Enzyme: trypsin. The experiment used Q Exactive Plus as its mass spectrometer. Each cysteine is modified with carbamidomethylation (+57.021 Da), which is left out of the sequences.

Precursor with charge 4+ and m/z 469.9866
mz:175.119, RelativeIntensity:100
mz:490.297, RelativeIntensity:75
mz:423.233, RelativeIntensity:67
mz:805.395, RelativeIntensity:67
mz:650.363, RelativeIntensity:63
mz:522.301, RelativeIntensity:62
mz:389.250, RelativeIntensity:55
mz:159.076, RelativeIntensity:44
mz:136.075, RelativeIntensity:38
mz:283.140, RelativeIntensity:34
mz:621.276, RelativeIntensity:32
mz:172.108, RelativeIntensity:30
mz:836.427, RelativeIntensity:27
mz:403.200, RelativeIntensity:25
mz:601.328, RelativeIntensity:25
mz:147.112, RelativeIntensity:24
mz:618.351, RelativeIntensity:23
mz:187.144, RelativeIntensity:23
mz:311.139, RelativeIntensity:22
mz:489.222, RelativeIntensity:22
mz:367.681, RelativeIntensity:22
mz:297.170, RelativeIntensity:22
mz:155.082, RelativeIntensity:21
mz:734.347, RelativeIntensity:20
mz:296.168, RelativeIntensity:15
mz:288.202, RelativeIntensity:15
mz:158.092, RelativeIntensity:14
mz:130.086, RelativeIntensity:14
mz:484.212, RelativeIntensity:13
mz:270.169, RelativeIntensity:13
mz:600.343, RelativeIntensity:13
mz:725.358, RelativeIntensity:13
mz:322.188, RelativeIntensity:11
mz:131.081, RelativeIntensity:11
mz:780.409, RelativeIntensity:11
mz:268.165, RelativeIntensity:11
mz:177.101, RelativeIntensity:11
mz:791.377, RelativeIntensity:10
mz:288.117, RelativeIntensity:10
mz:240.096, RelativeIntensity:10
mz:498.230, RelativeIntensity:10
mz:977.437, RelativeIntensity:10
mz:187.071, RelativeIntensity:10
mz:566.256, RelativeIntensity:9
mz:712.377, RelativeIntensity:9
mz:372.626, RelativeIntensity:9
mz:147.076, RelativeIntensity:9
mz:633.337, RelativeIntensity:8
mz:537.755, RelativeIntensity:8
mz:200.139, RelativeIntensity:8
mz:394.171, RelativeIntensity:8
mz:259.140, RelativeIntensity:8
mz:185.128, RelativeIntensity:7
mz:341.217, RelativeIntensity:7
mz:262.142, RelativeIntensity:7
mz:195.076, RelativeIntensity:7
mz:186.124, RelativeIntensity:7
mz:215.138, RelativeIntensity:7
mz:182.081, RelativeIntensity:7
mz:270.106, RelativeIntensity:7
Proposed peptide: GDPRDN[Deamidated]HLAPGQQTTLR - high
Mods: deamidation on N6 | Formula: C77H125N27O28 | Calculated monoisotopic mass: 1875.9187 Da | Precursor mass error: -0.8 ppm | Explained intensity: 36% | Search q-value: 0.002 | Observed mass: 1875.917 Da
Labelled peaks:
y1-NH3	158.092
y1	175.119
y3-H2O²⁺	186.124
b3	270.106
int. PGQ	283.140
y2	288.202
int. HLA	322.188
y3	389.250
int. DPRD	484.212
b9²⁺	489.222
y4	490.297
b10²⁺	537.755
b11²⁺	566.256
y5-H2O	600.343
y5-NH3	601.328
y5	618.351
b12-H2O²⁺	621.276
b9	977.437